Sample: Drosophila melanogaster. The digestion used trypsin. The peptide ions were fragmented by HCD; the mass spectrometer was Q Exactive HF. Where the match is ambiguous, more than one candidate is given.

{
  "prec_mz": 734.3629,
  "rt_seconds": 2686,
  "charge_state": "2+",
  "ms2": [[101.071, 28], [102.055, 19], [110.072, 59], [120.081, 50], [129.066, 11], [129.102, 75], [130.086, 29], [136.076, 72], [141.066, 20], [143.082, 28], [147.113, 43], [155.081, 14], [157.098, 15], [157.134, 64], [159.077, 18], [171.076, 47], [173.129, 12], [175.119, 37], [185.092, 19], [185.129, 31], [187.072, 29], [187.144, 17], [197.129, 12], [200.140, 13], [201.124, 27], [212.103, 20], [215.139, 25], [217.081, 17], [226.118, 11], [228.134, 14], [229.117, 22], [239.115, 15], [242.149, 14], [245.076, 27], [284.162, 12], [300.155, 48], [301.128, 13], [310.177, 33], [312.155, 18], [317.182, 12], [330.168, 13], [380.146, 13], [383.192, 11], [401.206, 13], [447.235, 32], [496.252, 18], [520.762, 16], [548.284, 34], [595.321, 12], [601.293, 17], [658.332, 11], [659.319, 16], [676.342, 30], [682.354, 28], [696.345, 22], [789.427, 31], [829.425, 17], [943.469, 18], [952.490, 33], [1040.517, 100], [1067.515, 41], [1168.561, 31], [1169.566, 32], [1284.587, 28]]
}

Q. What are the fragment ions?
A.
147.113 y1 +K
310.177 y2 +Y
447.235 y3 +H
548.284 y4 +T
676.342 y5 +Q
789.427 y6 +I
952.490 y7 +Y
1067.515 y8 +D
1168.561 y9 +T
187.072 b2 +AD
300.155 b3 +L
401.206 b4 +T
129.102 y1-H2O
130.086 y1-NH3
658.332 y5-H2O
659.319 y5-NH3
383.192 b4-H2O
159.077 a2
312.155 int. DLT-H2O
330.168 int. DLT
380.146 int. TDY
101.071 imm Q
110.072 imm H
136.076 imm Y
1169.566 y9 isotope

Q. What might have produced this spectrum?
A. ADLTDYIQTHYK (0.99)

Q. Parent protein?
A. Mitochondrial-processing peptidase subunit beta (UQCR-C1, Q9VFF0), residues 207 to 218.

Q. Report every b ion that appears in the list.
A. b2, b3 and b4.

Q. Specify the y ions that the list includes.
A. y1, y2, y3, y4, y5, y6, y7, y8 and y9.

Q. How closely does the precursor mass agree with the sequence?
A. Theoretical m/z = 734.3594, thus error = +4.8 ppm.